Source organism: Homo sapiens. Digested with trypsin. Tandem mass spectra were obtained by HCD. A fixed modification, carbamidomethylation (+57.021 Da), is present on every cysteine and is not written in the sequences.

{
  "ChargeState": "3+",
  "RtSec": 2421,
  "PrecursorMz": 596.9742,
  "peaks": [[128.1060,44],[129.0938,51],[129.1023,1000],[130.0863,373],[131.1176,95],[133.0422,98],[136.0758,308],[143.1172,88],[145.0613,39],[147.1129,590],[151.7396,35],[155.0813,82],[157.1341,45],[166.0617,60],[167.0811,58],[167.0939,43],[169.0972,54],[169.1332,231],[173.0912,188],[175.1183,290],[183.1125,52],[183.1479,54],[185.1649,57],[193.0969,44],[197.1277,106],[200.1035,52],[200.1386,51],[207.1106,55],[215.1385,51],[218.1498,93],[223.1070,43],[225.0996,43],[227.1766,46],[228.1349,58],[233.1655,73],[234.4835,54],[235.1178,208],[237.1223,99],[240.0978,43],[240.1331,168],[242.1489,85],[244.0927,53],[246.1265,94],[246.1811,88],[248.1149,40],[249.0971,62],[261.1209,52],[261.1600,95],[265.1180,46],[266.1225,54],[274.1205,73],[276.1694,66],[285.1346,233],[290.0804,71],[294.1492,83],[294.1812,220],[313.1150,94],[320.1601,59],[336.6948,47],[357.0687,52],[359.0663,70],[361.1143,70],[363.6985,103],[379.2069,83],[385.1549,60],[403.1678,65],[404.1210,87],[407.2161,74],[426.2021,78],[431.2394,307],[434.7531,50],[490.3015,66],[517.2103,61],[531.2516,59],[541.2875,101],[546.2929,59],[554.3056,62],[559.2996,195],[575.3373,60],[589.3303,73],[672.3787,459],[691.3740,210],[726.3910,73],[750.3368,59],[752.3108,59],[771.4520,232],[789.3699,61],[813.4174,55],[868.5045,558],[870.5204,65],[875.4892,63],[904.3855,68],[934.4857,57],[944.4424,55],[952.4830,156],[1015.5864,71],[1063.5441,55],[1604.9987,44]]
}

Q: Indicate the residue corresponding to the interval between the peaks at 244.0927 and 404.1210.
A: Gap 160.0283: cysteine (C) with carbamidomethylation, residue mass 160.0306.

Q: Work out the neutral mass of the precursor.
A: 1787.901 Da, where the mass equals 3 times (m/z − 1.00728).

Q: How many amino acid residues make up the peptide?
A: 14 amino acid residues.

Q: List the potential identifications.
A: {"(+43.01)-AECLEKFPVIQHFK": "99%"}

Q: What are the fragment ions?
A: y1-H2O = 129.1023; y1-NH3 = 130.0863; imm(C(cam)) = 133.0422; y1 = 147.1129; b2 = 244.0927; y2-H2O = 276.1694; y2 = 294.1812; y5^2 = 336.6948; internal-IQH = 379.2069; internal-ECL-H2O = 385.1549; internal-ECL = 403.1678; b3 = 404.1210; y3 = 431.2394; y7^2 = 434.7531; b4 = 517.2103; y4-H2O = 541.2875; y4 = 559.2996; y5 = 672.3787; y6 = 771.4520; y7 = 868.5045; b7-NH3 = 904.3855

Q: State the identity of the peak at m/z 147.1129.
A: What appears at m/z 147.1129 is y1, namely the last residue (K), charge 1+.

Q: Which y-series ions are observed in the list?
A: y1, y2, y3, y4, y5, y6 and y7.

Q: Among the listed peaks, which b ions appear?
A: b2, b3 and b4.

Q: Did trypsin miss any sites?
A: 1 left uncut: after K6.